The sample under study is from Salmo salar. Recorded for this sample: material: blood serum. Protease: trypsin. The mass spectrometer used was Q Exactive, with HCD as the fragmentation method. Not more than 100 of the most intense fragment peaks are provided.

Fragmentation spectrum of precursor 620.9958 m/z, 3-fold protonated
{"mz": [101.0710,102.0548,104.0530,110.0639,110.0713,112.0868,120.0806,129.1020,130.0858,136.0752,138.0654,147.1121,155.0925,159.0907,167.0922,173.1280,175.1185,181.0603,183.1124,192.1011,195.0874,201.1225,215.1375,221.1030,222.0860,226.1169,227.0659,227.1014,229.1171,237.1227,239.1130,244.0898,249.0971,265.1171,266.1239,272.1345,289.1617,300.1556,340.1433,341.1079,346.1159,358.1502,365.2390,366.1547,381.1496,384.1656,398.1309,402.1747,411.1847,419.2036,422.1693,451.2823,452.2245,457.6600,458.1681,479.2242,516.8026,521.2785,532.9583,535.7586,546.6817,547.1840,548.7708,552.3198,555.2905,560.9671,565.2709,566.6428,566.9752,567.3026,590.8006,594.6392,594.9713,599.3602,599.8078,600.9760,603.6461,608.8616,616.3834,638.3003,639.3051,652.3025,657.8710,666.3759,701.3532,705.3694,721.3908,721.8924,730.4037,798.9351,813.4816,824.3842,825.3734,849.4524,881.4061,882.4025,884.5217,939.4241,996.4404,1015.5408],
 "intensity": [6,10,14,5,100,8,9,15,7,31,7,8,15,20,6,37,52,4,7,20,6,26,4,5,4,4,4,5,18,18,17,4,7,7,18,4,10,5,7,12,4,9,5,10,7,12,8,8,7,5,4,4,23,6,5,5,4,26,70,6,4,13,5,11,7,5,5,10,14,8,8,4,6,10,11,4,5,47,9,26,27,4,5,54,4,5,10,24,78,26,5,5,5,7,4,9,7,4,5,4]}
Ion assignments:
175.1185  y1 +R
616.3834  y5
365.2390  y6^2+ +I
451.2823  y8^2+ +AT
516.8026  y9^2+ +M
552.3198  y10^2+ +A
608.8616  y11^2+ +I
666.3759  y12^2+ +D
730.4037  y13^2+ +Q
798.9351  y14^2+ +H
532.9583  y14^3+
849.4524  y15^2+ +T
566.6428  y15^3+
265.1171  b2 +YT
402.1747  b3 +H
599.3602  y5-NH3
884.5217  y8-NH3
721.8924  y13-NH3^2+
384.1656  b3-H2O
237.1227  a2
201.1225  int. DI-CO
215.1375  int. TI
221.1030  int. TH-H2O
229.1171  int. DI
239.1130  int. TH
244.0898  int. QD
266.1239  int. HQ
300.1556  int. DIA
381.1496  int. HQD
101.0710  immonium Q
104.0530  immonium M
110.0713  immonium H
112.0868  immonium R-NH3
136.0752  immonium Y
566.9752  y15^3+ isotope
Possible sequences:
* YTHQDIAMATITALRR, high, 99%
Formula: C80H133N25O24S
Calculated mass: 1859.9676 Da
Share of listed intensity explained: 57%
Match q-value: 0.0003
Order taken from the database: A9-T10, T12-R15